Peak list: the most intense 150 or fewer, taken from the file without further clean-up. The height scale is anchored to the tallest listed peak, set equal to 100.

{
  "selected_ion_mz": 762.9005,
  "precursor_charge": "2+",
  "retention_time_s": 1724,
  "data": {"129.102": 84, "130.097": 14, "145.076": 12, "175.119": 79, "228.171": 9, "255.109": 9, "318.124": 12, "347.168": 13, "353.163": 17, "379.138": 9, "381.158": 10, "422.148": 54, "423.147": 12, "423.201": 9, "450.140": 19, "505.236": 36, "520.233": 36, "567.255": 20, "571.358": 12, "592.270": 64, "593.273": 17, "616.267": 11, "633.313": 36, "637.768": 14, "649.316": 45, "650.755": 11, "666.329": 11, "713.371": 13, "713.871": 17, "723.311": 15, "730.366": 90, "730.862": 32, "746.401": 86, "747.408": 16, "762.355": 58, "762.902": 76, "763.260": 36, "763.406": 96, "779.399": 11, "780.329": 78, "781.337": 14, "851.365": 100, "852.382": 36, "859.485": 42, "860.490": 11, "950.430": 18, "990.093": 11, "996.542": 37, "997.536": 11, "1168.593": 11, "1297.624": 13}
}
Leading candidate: VKEGDHIIIGQC[+57.0215]R
Conf.: 70%
Other contenders: VKEGDHLIIGQC[+57.0215]R (30%)
Mass alone cannot separate the I and L versions.
Precursor neutral mass: 1523.786 Da
Labelled peaks (top candidate):
- 175.119: y1
- 520.233: y4
- 633.313: y5
- 746.401: y6
- 859.485: y7
- 996.542: y8
- 1168.593: y10
- 1297.624: y11
- 649.316: y11^2
- 713.371: y12^2
- 228.171: b2
- 666.329: b6
- 779.399: b7
- 318.124: y2-NH3
- 762.902: precursor^2
- 423.201: int GDHI
- 713.871: y12^2 iso1
- 747.408: y6 iso1
- 763.406: precursor^2 iso1
- 860.490: y7 iso1

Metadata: The sample derives from Arabidopsis thaliana. Conditions of this sample: material: seedlings; genotype: expressing LTi6b-GFP; treatment: control bait LTi6b-GFP; time: 10 days old; extract: GFP-Trap immunoprecipitation, on-bead trypsin digest. The peptides result from digestion with trypsin. The instrument in this experiment was Q Exactive; ions were fragmented by HCD.